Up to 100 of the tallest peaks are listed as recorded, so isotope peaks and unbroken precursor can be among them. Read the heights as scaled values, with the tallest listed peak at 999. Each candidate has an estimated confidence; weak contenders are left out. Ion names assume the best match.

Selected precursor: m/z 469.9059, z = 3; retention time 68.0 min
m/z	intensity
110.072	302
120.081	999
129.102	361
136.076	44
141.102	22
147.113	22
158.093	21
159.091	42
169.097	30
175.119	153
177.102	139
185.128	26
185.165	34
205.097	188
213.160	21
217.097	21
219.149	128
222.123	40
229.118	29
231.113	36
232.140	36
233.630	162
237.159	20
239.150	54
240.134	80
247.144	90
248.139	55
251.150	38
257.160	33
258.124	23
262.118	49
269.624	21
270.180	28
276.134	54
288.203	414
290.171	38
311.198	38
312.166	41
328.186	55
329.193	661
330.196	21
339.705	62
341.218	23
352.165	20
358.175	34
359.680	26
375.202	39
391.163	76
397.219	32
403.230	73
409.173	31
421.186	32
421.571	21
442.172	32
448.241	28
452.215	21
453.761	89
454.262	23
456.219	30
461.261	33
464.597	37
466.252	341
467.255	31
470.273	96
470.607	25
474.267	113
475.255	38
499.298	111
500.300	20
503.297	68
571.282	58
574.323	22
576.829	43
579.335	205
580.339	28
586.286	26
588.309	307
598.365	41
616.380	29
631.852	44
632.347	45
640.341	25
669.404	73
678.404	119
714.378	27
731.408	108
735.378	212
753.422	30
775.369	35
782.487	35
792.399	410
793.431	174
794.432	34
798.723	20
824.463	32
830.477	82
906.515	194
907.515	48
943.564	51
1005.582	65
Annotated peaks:
147.11  y1+
456.22  y4+
640.34  y6+
753.42  y7+
824.46  y8+
461.26  y9++
129.10  y1-H2O+
110.07  Imm-H
159.09  Imm-W
ID: QDGWPALAIHGDK, highly likely, 90%
Modified residues: none
Share of listed intensity explained: 10%
Bond coverage: 6 of 12
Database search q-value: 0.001
Protein: ATP-dependent RNA helicase DBP2-A (A0A0F7SPJ4)
Taxon: Phaffia rhodozyma
Order taken from the database: Q1-W4, A8-I9, H10-D12
Likely also present: KQFVLDVLHPGR/3 at m/z 470.27, with y1+ 175.12, y2+ 232.14, b2+ 257.16, y3+ 329.19, y4+ 466.25, b4+ 503.30, y5+ 579.34, b5+ 616.38, y6+ 678.40, b6+ 731.41, y7+ 793.43, b7+ 830.48, y8+ 906.52, b8+ 943.56, y9+ 1005.58

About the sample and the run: The sample material stems from Phaffia rhodozyma. Experimental condition: strain: CBS 6938; genotype: wild type; material: cells; time: 12 h culture; extract: K-ε-GG ubiquitin remnant peptide enrichment. Enzyme used for proteolysis: trypsin. The measurements used Q Exactive HF-X as the mass spectrometer and HCD for fragmentation.